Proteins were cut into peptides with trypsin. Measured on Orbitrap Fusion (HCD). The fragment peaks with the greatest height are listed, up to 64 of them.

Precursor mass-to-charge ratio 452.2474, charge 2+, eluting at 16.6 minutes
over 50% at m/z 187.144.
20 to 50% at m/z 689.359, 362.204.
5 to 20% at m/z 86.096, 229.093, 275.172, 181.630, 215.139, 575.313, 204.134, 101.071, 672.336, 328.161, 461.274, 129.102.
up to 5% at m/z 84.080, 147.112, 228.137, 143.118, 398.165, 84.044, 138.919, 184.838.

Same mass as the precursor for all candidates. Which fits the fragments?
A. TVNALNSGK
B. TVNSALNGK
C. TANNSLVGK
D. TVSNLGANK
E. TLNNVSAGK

E fits best. The counts of b and y ions that match are 2 for A, 2 for B, 2 for C, 1 for D and 8 for E.

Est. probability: 0.99
Fragment annotation: 84.080 imm K-NH3 | 86.096 imm L/I | 129.102 y1-H2O | 147.112 y1 | 187.144 a2 | 204.134 y2 | 215.139 b2 | 228.137 internal LN | 229.093 internal NN | 275.172 y3 | 328.161 internal NNV | 362.204 y4 | 461.274 y5 | 575.313 y6 | 672.336 y7-NH3 | 689.359 y7